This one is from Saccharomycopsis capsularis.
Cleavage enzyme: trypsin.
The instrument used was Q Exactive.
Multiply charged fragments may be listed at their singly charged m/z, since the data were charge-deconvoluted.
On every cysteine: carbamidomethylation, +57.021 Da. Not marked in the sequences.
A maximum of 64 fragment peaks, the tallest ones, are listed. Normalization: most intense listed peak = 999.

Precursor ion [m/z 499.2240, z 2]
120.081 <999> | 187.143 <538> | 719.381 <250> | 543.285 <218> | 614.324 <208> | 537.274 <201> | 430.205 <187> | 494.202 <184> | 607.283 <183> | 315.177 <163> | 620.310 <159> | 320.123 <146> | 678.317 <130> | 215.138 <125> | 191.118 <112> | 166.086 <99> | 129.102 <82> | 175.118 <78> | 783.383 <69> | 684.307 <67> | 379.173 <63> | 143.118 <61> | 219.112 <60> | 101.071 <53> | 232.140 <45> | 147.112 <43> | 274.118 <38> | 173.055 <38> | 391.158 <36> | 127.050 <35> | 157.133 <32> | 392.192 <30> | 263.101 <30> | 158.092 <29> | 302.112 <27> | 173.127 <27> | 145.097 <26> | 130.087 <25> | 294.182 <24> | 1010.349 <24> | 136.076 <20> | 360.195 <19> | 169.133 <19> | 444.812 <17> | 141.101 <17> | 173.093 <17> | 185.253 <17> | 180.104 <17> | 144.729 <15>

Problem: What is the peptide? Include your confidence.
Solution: GDFAIDM[Oxidation]GR [firm]

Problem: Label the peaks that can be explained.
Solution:
- y1, 175.118
- y2, 232.140
- y3, 379.173
- y4, 494.202
- y5, 607.283
- y6, 678.317
- b2, 173.055
- b3, 320.123
- b4, 391.158
- y1-NH3, 158.092
- y3-CH4SO, 315.177
- y4-CH4SO, 430.205
- y5-CH4SO, 543.285
- y6-CH4SO, 614.324
- b3-H2O, 302.112
- F immonium, 120.081

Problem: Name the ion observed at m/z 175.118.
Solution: m/z 175.118 is labelled y1, which refers to the last residue (R), charge 1+.